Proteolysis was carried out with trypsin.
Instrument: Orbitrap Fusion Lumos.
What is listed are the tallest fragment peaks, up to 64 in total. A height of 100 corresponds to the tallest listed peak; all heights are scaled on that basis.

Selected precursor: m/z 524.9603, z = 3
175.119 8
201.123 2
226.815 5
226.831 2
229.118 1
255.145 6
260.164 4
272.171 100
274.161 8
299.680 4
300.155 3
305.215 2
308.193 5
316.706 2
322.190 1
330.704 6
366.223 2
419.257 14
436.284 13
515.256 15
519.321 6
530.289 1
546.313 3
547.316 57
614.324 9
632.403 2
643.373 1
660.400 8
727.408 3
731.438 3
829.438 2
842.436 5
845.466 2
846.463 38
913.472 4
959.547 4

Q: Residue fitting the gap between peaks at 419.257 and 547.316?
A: Peak-to-peak difference 128.059; matches glutamine (Q), residue mass 128.059.

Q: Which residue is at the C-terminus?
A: Arginine, R.

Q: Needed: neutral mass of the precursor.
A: 1571.859 Da, calculated as (m/z − 1.00728) × 3.

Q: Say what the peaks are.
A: 175.119 (y1), 272.171 (y2), 515.256 (y5), 614.324 (y6), 727.408 (y7), 842.436 (y8), 913.472 (y9), 419.257 (b1), 547.316 (b2), 660.400 (b3), 731.438 (b4), 846.463 (b5), 959.547 (b6), 255.145 (y2-NH3), 530.289 (b2-NH3), 643.373 (b3-NH3), 829.438 (b5-NH3), 519.321 (a2), 632.403 (a3), 201.123 (int(DL-CO)), 229.118 (int(DL)), 300.155 (int(IAD)), 305.215 (intact tag)

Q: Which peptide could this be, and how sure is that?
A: [+304.2071]-NQIADLVGADPR
Estimated confidence: firm

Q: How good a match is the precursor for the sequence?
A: With a calculated m/z of 524.9603, the error comes to -0.1 ppm.

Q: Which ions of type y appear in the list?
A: y1, y2, y5, y6, y7, y8 and y9.